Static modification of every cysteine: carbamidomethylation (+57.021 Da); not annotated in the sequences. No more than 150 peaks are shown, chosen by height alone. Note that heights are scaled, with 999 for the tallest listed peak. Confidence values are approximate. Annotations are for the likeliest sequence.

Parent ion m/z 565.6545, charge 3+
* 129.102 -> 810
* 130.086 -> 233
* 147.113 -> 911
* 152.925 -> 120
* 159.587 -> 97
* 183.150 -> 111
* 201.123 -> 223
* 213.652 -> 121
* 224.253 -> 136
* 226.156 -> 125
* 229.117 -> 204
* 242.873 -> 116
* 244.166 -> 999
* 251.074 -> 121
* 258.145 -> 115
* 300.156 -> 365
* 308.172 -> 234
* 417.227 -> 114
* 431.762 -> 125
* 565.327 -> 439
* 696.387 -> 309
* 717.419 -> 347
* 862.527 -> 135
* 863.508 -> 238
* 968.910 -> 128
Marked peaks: 147.113 [y1] | 244.166 [y2] | 862.527 [y8] | 431.762 [y8^2+] | 308.172 [b3] | 696.387 [b6] | 417.227 [b7^2+] | 129.102 [y1-H2O] | 130.086 [y1-NH3] | 226.156 [y2-H2O]
What it could be:
* HGILFQHPLIHSAPK: 90%
Modifications: none
Chemical formula: C80H123N23O18
Cleavages seen: 5 of 14
Stretches of unproven order: H1-I3, L4-Q6, P8-A13

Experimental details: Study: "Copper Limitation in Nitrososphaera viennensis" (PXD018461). Sample source (organism): Nitrososphaera viennensis EN76. Sample details: strain: EN76; material: cells; treatment: copper limitation (TETA chelator); time: 13 days; extract: TRIzol protein extract. The digest was prepared with trypsin. Recorded on Q Exactive Plus. The peak lists were processed by MaxQuant, which moves fragments of known charge to their 1+ m/z.